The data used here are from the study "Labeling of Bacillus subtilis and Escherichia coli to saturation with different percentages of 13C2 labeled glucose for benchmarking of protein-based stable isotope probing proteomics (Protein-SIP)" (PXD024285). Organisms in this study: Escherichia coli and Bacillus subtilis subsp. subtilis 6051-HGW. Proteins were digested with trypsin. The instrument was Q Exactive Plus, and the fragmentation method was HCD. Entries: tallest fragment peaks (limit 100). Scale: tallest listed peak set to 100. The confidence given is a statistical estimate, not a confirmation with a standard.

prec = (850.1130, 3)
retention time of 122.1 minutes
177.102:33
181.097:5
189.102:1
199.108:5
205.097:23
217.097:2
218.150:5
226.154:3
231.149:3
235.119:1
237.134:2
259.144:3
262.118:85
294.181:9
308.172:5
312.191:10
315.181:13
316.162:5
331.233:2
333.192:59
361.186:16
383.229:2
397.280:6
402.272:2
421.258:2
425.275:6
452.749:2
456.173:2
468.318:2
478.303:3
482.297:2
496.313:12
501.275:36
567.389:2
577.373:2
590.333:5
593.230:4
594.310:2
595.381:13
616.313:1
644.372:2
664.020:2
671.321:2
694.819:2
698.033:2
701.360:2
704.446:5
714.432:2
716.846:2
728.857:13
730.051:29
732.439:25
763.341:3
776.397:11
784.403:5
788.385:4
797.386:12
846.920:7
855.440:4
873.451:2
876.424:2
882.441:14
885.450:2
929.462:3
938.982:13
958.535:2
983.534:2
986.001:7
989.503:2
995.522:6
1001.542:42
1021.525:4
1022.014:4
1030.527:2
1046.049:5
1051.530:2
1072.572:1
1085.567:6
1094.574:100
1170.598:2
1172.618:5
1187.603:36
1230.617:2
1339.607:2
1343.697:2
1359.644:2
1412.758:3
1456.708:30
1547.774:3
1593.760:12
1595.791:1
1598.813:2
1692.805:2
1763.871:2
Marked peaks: y(21)++ at 1094.574, b(3) at 262.118, a(4) at 333.192, y(10) at 1001.542, y(10)++ at 501.275, a(2) at 177.102, y(14) at 1456.708, b(2) at 205.097, b(4) at 361.186, y(17)++ at 882.441, y(18)++ at 938.982, int PTLIAV at 595.381, y(14)++ at 728.857, int PTLIA at 496.313, y(15)++ at 797.386, y(15) at 1593.760, y(8) at 776.397, int PTL at 312.191, int PTL-H2O at 294.181, y(16)++ at 846.920, y(19)++ at 995.522, int PTLI at 425.275, y(21)-H2O++ at 1085.567, int LIAV at 397.280, y(20)++ at 1046.049, y(2) at 218.150, y(6) at 590.333, int PT-H2O at 181.097, int AVH at 308.172, y(23)++ at 1172.618, int PT at 199.108, y(15)-H2O++ at 788.385, b(15) at 1547.774, int PK at 226.154, y(3) at 331.233, y(12) at 1230.617, int PEND at 456.173, y(4) at 402.272, y(17) at 1763.871, int IAVH at 421.258, y(13)-H2O++ at 671.321, y(9)++ at 452.749, y(7)-H2O at 701.360, y(13) at 1359.644, y(10)-H2O at 983.534, int VH at 237.134, int HP at 235.119
Rank 1: GFGVPTLIAVHPENDPKGEGMAIAK
Assignment confidence: high
Formula: C114H182N30O34S; Calculated mass: 2547.3155 Da; Intensity explained: 75%; Bonds covered: 19 of 24; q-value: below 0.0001; Protein's organism: Escherichia coli